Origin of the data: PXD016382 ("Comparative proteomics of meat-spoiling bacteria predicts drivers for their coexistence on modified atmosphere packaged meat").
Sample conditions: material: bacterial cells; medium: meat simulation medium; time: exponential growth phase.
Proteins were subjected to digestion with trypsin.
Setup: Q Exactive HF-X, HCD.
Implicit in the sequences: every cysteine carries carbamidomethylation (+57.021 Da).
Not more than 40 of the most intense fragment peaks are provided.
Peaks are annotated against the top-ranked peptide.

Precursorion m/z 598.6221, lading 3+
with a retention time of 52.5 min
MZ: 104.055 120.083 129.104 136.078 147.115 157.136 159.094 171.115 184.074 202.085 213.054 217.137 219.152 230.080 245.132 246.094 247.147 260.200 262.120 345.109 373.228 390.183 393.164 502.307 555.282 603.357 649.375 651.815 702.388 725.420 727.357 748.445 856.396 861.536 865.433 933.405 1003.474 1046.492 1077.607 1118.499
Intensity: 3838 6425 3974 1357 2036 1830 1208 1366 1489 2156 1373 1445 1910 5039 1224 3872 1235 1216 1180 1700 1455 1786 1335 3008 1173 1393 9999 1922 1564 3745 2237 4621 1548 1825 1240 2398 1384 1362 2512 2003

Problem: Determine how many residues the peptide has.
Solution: It has 15 residues.

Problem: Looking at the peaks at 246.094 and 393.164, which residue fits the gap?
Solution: The interval measures 147.070 and matches phenylalanine (F), residue mass 147.068.

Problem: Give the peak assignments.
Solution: 727.36 = y6; 856.40 = y7; 1003.47 = y8; 1118.50 = y9; 651.82 = y11^2+; 246.09 = b2; 393.16 = b3; 104.06 = immonium M; 120.08 = immonium F

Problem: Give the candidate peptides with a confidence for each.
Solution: MNFVALDFETANHER
Assignment confidence: confident
Other candidates: none